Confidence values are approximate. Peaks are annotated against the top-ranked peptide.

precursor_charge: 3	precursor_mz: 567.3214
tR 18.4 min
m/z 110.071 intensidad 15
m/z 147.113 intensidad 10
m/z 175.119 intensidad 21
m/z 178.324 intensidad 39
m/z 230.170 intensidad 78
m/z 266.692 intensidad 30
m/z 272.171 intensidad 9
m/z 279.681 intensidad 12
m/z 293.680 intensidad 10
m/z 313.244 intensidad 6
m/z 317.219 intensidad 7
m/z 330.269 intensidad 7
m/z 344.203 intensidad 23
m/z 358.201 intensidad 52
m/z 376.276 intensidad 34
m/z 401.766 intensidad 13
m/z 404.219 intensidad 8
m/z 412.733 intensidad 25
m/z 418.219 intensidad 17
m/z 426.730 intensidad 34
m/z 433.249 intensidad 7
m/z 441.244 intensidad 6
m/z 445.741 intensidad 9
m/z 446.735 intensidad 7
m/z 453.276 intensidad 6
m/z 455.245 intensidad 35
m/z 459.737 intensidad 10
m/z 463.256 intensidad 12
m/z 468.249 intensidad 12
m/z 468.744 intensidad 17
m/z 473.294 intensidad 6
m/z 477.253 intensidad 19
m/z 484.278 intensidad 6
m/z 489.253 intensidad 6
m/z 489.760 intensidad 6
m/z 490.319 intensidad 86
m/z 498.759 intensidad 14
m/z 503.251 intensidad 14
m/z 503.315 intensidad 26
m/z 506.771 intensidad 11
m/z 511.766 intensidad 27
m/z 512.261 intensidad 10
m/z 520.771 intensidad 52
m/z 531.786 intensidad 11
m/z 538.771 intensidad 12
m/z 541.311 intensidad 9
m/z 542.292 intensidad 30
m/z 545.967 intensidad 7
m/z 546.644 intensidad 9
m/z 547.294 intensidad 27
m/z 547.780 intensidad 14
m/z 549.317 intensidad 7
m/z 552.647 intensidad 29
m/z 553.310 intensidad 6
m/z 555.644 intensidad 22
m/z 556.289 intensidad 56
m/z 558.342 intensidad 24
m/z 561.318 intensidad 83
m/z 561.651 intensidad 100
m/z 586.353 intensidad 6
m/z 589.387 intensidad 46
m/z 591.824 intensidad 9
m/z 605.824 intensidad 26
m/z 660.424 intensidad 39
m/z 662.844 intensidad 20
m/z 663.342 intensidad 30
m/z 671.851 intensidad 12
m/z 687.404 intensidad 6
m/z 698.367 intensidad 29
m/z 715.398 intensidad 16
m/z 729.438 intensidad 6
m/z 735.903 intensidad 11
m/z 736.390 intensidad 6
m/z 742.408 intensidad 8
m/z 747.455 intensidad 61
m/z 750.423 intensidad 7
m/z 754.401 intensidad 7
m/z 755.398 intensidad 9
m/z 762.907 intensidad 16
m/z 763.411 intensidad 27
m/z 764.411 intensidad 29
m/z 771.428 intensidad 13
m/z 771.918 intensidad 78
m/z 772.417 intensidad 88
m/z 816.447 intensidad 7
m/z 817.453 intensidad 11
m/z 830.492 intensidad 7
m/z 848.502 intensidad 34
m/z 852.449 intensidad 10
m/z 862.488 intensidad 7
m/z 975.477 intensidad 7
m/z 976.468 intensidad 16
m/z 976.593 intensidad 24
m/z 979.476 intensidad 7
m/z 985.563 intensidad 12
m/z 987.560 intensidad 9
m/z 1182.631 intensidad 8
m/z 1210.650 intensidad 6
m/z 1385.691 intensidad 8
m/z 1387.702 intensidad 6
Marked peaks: y1 +K(tmt) at 376.276, y2 +N at 490.319, y3 +V at 589.387, y4 +A at 660.424, y5 +S at 747.455, y6 +T at 848.502, y7 +H at 985.563, b3 +(tmt)-ARE at 586.353, b3(2+) at 293.680, b4 +E at 715.398, b4(2+) at 358.201, b5 +H at 852.449, b5(2+) at 426.730, b6(2+) +T at 477.253, b7(2+) +S at 520.771, b8(2+) +A at 556.289, b9(2+) +V at 605.824, b10(2+) +N at 662.844, y2-NH3 at 473.294, y6-H2O at 830.492, y7-H2O(2+) at 484.278, b4-NH3 at 698.367, b5-NH3(2+) at 418.219, b6-H2O(2+) at 468.249, b6-NH3(2+) at 468.744, b7-H2O(2+) at 511.766, b7-NH3(2+) at 512.261, b8-NH3(2+) at 547.780, precursor-H2O(3+) at 561.318, precursor-NH3(3+) at 561.651, immonium H at 110.071, tag ion at 230.170, b10(2+) isotope at 663.342
Candidate: (tmt)-AREEHTSAVNK(tmt) - 99%
PTMs: a TMT 6/10/11-plex tag on the N-terminus and a TMT 6/10/11-plex tag on K11; Elemental formula: C66[13C]8H124N20[15N]2O23; Theoretical neutral mass: 1698.9419 Da; Cleavages seen: 8 of 10; Protein's organism: Homo sapiens; Observed mass: 1698.942 Da; Residues the ladder does not order: A1-E3

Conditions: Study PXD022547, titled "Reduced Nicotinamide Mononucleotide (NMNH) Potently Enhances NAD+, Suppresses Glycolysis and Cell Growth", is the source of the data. The analysed material came from Homo sapiens. Sample details: material: cultured cells. The proteins were cleaved with trypsin. Fragmentation by HCD; spectra measured on Orbitrap Fusion Lumos.